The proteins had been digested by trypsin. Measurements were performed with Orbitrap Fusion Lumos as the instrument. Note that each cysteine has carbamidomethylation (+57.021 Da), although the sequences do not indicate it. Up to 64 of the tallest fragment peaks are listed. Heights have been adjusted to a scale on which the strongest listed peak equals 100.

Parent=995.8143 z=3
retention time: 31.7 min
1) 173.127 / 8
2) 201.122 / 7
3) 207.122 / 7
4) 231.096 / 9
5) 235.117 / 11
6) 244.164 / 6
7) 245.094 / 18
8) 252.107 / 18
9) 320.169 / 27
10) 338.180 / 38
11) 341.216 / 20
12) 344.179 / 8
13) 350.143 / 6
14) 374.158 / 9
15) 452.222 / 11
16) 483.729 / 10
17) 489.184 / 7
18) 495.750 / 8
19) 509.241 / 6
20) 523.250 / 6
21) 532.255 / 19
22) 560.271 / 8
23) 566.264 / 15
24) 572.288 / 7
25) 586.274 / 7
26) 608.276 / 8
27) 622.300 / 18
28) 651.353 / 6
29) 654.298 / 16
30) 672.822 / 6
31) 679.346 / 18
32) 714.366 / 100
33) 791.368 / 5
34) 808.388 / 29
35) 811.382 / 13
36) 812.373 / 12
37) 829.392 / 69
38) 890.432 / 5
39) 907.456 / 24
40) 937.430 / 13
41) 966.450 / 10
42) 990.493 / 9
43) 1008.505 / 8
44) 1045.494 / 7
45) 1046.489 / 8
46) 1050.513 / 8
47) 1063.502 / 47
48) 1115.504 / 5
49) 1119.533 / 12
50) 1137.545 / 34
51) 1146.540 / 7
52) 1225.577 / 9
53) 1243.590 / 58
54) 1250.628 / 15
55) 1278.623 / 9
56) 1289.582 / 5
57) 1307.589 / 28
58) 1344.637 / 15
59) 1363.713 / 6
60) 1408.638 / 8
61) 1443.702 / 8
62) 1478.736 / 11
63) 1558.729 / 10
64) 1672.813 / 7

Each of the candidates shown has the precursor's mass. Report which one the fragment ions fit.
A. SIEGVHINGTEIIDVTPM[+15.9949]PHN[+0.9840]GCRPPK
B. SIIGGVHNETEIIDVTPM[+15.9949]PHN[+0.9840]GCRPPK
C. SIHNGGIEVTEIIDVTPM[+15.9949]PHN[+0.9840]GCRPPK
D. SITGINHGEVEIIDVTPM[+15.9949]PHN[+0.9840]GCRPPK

It's C: SIHNGGIEVTEIIDVTPM[+15.9949]PHN[+0.9840]GCRPPK.

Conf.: 85%
Also possible: SIHNGGIEVTEIIDVTP[+15.9949]MPHN[+0.9840]GCRPPK (prob. 10%)
Labelled peaks for the leading candidate:
- a2, 173.127
- b2, 201.122
- int(PH-CO), 207.122
- int(TE), 231.096
- int(PH), 235.117
- y2, 244.164
- int(PM[+15.9949]), 245.094
- int(HN), 252.107
- b3-H2O, 320.169
- b3, 338.180
- y3, 341.216
- int(TEI), 344.179
- int(PHN[+0.9840]), 350.143
- int(GCR), 374.158
- b4, 452.222
- y8²⁺, 483.729
- int(N[+0.9840]GCR), 489.184
- b10-H2O²⁺, 495.750
- b5, 509.241
- y9²⁺, 532.255
- b11-H2O²⁺, 560.271
- b6, 566.264
- y11-CH4SO²⁺, 622.300
- a7, 651.353
- y11²⁺, 654.298
- b7, 679.346
- y6, 714.366
- b8-NH3, 791.368
- b8, 808.388
- y7-NH3, 812.373
- y7, 829.392
- b9-NH3, 890.432
- b9, 907.456
- y8, 966.450
- b10-H2O, 990.493
- b10, 1008.505
- y9, 1063.502
- b11-H2O, 1119.533
- b11, 1137.545
- y10-CH4SO, 1146.540
- y11-CH4SO, 1243.590
- b12, 1250.628
- y11, 1307.589
- y12-CH4SO, 1344.637
- b13, 1363.713
- y12, 1408.638
- y13-CH4SO, 1443.702
- b14, 1478.736
- y14-CH4SO, 1558.729